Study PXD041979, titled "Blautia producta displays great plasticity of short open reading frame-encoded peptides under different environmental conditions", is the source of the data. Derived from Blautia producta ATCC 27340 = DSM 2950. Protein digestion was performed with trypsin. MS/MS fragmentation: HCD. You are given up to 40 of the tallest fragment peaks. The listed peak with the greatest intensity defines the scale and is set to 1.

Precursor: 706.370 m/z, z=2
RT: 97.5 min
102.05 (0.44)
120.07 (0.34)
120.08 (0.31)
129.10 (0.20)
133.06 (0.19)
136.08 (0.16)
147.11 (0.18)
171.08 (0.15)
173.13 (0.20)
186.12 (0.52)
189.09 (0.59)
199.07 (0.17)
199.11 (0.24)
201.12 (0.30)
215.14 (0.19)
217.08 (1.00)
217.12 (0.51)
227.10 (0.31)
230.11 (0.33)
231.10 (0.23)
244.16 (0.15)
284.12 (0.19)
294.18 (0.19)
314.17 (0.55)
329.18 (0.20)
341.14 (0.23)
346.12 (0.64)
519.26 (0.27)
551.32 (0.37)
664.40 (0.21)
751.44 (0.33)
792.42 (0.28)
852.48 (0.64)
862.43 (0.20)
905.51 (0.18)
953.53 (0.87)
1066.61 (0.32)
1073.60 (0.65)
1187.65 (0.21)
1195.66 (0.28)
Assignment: SEELTTSLGSLFK (very strong, 99%)
Chemical formula: C62H102N14O23 | Monoisotopic mass: 1410.7242 Da | Cleavages seen: 9 of 12 | Organism: Blautia producta | Precursor neutral mass: 1410.725 Da | Stretches of unproven order: S1-E2, G9-L11
Matched peaks: 147.11 (y1 +K), 294.18 (y2 +F), 551.32 (y5 +GSL), 664.40 (y6 +L), 751.44 (y7 +S), 852.48 (y8 +T), 953.53 (y9 +T), 1066.61 (y10 +L), 1195.66 (y11 +E), 217.08 (b2 +SE), 346.12 (b3 +E), 129.10 (y1-H2O), 199.07 (b2-H2O), 189.09 (a2), 173.13 (internal SL-CO), 201.12 (internal SL), 215.14 (internal LT), 102.05 (immonium E), 120.08 (immonium F)